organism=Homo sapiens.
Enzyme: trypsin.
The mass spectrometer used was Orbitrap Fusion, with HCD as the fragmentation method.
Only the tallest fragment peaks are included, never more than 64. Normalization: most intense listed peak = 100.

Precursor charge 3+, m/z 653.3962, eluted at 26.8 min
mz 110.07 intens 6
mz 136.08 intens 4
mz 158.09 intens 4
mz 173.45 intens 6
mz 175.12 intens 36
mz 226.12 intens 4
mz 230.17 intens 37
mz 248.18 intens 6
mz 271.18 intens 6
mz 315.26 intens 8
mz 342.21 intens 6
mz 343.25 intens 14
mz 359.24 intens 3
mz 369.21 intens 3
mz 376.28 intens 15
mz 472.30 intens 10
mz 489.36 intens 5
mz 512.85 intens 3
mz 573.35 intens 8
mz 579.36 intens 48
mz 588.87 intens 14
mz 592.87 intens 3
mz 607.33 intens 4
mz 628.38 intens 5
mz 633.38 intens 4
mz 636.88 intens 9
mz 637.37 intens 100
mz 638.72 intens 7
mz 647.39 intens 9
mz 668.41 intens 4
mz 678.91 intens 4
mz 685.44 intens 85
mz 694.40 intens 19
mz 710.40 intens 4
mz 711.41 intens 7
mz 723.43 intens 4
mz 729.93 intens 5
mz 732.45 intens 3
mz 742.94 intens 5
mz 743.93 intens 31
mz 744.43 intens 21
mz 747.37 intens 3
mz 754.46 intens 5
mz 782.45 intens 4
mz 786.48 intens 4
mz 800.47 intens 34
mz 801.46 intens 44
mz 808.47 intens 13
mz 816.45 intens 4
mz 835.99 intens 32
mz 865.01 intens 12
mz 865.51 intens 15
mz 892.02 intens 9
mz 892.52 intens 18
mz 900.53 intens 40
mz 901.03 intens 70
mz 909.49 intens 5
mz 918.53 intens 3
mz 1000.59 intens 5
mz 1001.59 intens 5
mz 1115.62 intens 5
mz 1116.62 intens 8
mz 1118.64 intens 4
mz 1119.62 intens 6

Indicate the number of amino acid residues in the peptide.
Length: 13 residues.

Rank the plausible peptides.
(tmt)-LETLDK(tmt)N(deam)NVLAIR, probability 0.99

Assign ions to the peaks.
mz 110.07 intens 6 ?
mz 136.08 intens 4 ?
mz 158.09 intens 4 y1-NH3
mz 173.45 intens 6 ?
mz 175.12 intens 36 y1
mz 226.12 intens 4 ?
mz 230.17 intens 37 intact tag
mz 248.18 intens 6 ?
mz 271.18 intens 6 y2-NH3
mz 315.26 intens 8 a1
mz 342.21 intens 6 y3-NH3
mz 343.25 intens 14 b1
mz 359.24 intens 3 y3
mz 369.21 intens 3 ?
mz 376.28 intens 15 ?
mz 472.30 intens 10 b2
mz 489.36 intens 5 ?
mz 512.85 intens 3 ?
mz 573.35 intens 8 b3
mz 579.36 intens 48 y8 2+
mz 588.87 intens 14 ?
mz 592.87 intens 3 ?
mz 607.33 intens 4 ?
mz 628.38 intens 5 ?
mz 633.38 intens 4 ?
mz 636.88 intens 9 y9 2+
mz 637.37 intens 100 b7 2+
mz 638.72 intens 7 ?
mz 647.39 intens 9 parent-H2O 3+
mz 668.41 intens 4 b4-H2O
mz 678.91 intens 4 ?
mz 685.44 intens 85 y6
mz 694.40 intens 19 b8 2+
mz 710.40 intens 4 ?
mz 711.41 intens 7 ?
mz 723.43 intens 4 ?
mz 729.93 intens 5 ?
mz 732.45 intens 3 ?
mz 742.94 intens 5 ?
mz 743.93 intens 31 b9 2+
mz 744.43 intens 21 ?
mz 747.37 intens 3 ?
mz 754.46 intens 5 ?
mz 782.45 intens 4 ?
mz 786.48 intens 4 ?
mz 800.47 intens 34 y7
mz 801.46 intens 44 b5
mz 808.47 intens 13 y12 2+
mz 816.45 intens 4 ?
mz 835.99 intens 32 b11 2+
mz 865.01 intens 12 ?
mz 865.51 intens 15 ?
mz 892.02 intens 9 ?
mz 892.52 intens 18 b12 2+
mz 900.53 intens 40 ?
mz 901.03 intens 70 ?
mz 909.49 intens 5 ?
mz 918.53 intens 3 ?
mz 1000.59 intens 5 ?
mz 1001.59 intens 5 ?
mz 1115.62 intens 5 ?
mz 1116.62 intens 8 ?
mz 1118.64 intens 4 ?
mz 1119.62 intens 6 ?

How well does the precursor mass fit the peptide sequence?
The calculated value is m/z 653.3944, and the resulting error is +2.8 ppm.

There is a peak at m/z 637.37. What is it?
m/z 637.37 is b7 2+: the first 7 residues (LETLDKN), charge 2+.

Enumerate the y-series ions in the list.
y1, y3, y6, y7, y8, y9 and y12.